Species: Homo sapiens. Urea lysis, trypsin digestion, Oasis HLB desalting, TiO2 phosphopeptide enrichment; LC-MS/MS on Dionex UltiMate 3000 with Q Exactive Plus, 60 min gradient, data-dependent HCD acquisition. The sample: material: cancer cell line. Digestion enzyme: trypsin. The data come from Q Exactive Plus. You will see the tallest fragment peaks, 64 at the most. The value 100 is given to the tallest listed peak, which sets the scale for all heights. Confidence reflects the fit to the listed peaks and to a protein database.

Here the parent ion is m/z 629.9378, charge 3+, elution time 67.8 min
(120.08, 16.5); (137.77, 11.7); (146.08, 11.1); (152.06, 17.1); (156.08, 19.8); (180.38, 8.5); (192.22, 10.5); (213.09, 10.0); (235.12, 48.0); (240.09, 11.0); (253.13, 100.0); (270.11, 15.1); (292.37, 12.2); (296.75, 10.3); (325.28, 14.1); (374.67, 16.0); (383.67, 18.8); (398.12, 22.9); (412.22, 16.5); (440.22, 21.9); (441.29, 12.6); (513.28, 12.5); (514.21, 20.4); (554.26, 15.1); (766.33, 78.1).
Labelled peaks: 156.08 (y1 +H) | 253.13 (y2 +P) | 554.26 (y5 +TAE) | 766.33 (y7 +PD) | 383.67 (y7^2) | 398.12 (b3 +S(ph)MV) | 235.12 (y2-H2O) | 374.67 (y7-H2O^2) | 213.09 (PD internal) | 270.11 (PGD internal) | 440.22 (PGDGL internal) | 514.21 (PDTAE internal)
Suggested sequence: S(ph)MVWPGDGLVPDTAEPH, probability 90%
Modifications: phosphorylation on S1
Molecular formula: C80H119N20O29PS
Theoretical neutral mass: 1886.7910 Da
Share of listed intensity explained: 70%
Backbone bonds with an ion: 5 of 16
From protein: ARF GTPase-activating protein GIT2 (GIT2, Q14161)
Position in protein: 614-630
Organism: Homo sapiens
Observed mass: 1886.792 Da